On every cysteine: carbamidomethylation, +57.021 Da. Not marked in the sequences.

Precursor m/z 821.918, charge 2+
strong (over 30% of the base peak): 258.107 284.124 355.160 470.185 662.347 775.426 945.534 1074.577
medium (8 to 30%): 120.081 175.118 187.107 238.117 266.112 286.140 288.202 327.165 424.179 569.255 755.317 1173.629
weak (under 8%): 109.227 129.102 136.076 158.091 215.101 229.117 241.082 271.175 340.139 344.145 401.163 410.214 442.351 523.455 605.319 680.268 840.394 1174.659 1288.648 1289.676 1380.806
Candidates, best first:
1) (pyro)-QTAADVEGILGSTELR	0.99
Modifications: cyclisation to pyroglutamate on the N-terminus
Elemental formula: C69H115N19O27
Matched intensity: 85%
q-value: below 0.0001
Order not shown by the fragments: Q1-A3, S12-E14
Explained peaks: 470.185 (b5) | 945.534 (y9) | 775.426 (y7) | 662.347 (y6) | 355.160 (b4) | 1074.577 (y10) | 258.107 (int AAD) | 284.124 (b3) | 327.165 (a4) | 266.112 (b3-H2O) | 288.202 (y2) | 175.118 (y1) | 569.255 (b6) | 286.140 (int ADV) | 187.107 (int DV-CO) | 755.317 (b8) | 344.145 (int DVE) | 605.319 (y5) | 401.163 (int DVEG) | 229.117 (int VE) | 158.091 (y1-NH3) | 271.175 (y2-NH3) | 215.101 (int DV)

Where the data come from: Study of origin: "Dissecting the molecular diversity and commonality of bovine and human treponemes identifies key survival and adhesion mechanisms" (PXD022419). Sample conditions: material: cell pellet. The proteins were cleaved with trypsin. The measurements were made on Q Exactive.